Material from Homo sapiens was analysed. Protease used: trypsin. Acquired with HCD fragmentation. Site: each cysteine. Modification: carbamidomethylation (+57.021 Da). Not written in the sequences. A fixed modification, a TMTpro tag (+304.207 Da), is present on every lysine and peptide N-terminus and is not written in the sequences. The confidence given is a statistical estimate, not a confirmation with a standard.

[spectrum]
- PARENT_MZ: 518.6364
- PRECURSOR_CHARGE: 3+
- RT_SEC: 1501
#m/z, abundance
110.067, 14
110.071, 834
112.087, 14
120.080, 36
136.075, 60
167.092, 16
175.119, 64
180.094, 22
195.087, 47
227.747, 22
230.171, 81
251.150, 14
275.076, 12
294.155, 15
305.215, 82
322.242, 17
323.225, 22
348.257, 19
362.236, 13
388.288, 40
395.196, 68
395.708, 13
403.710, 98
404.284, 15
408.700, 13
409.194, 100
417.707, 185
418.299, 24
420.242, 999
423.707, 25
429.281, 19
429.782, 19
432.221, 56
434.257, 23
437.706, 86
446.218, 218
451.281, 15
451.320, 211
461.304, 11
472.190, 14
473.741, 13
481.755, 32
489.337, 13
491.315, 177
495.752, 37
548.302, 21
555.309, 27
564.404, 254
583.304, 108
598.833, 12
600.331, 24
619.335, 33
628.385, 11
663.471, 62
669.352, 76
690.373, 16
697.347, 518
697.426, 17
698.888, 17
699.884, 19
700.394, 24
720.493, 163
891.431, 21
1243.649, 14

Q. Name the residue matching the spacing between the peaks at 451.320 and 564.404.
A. A residue mass of 113.084, that of leucine or isoleucine (L/I), matches the observed gap of 113.084.

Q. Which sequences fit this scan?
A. DYNHGVLK
Probability correct: 99%

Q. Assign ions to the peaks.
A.
110.071	imm. H
136.075	imm. Y
167.092	int(HG-CO)
195.087	int(HG)
294.155	int(HGV)
305.215	whole tag
408.700	b4-H2O++
409.194	b4-NH3++
417.707	b4++
420.242	b1
429.281	y5++
429.782	y5++ 13C
437.706	b5-NH3++
446.218	b5++
451.320	y1
495.752	b6++
555.309	a2
564.404	y2
583.304	b2
663.471	y3
669.352	a3
697.347	b3
720.493	y4
891.431	b5